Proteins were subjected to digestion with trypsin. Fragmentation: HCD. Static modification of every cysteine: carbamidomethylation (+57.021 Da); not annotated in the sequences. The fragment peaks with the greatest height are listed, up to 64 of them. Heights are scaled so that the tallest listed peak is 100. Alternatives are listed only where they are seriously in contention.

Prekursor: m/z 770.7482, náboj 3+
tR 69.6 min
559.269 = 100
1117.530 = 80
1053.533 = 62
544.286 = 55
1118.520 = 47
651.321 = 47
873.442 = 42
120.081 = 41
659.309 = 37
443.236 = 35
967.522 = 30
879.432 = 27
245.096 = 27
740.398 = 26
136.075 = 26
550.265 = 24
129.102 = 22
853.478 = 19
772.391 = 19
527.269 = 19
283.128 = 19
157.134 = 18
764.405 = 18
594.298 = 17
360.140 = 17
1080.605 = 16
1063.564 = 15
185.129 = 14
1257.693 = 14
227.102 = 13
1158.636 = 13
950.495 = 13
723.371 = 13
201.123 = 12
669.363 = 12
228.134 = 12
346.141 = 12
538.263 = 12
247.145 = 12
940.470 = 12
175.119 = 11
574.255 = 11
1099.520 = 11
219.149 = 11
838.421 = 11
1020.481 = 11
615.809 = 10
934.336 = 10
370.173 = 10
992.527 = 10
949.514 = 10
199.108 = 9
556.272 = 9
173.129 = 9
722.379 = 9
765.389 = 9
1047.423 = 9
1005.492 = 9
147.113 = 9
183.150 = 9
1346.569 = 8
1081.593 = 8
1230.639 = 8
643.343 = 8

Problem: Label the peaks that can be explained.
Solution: y1 at 175.119; y4 at 443.236; y5 at 544.286; y6 at 659.309; y7 at 772.391; y8 at 873.442; y9 at 1020.481; y10 at 1117.530; y10^2+ at 559.269; y11^2+ at 615.809; b3 at 228.134; b11 at 967.522; b12 at 1080.605; y10-CH4SO at 1053.533; y10-H2O at 1099.520; y10-CH4SO^2+ at 527.269; y10-H2O^2+ at 550.265; b9-H2O at 765.389; b11-H2O at 949.514; b11-NH3 at 950.495; internal LA-CO at 157.134; internal LA at 185.129; internal TP at 199.108; internal PM(ox) at 245.096; internal PM(ox)T at 346.141; internal PSNA at 370.173; internal PSNASV at 556.272; internal PM(ox)TLD at 574.255

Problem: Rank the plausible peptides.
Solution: GGLPSNASVLAILPM(ox)TLDTPGNR
Certainty: highly likely, 90%

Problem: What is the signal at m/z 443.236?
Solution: m/z 443.236 is labelled y4, which refers to the last 4 residues (PGNR), charge 1+.

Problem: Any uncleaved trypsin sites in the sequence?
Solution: No site was missed.